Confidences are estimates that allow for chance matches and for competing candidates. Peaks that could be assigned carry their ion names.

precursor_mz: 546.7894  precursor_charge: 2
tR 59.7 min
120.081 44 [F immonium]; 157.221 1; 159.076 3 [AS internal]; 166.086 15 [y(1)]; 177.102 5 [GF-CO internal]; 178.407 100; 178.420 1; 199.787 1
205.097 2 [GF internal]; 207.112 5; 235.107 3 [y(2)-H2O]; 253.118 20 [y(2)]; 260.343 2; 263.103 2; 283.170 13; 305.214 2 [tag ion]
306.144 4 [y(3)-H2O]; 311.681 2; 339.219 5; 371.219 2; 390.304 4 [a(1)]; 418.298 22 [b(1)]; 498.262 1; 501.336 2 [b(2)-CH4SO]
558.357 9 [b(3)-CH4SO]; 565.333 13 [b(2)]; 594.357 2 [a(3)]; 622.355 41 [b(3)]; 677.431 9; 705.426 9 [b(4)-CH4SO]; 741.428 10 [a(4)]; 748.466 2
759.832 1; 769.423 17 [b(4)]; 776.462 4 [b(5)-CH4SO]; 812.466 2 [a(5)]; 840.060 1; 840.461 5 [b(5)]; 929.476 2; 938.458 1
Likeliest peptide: (tmtpro)-LM(ox)GFASF - near certain
Modifications: a TMTpro tag on the N-terminus and oxidation on M2 | Elemental formula: C45[13C]7H78N8[15N]2O13S | Explained intensity: 61% | From protein: U4/U6.U5 small nuclear ribonucleoprotein 27 kDa protein (SNRNP27, Q8WVK2) | Organism: Homo sapiens | Cleavage: one end was not made by the enzyme | Residues whose order the peaks leave open: none

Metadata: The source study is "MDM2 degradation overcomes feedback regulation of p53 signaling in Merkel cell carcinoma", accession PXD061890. The sample was taken from Homo sapiens. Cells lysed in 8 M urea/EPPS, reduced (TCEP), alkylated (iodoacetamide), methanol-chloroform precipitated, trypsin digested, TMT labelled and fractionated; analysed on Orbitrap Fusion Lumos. Digestion protease: trypsin. Measured on Orbitrap Fusion Lumos (HCD).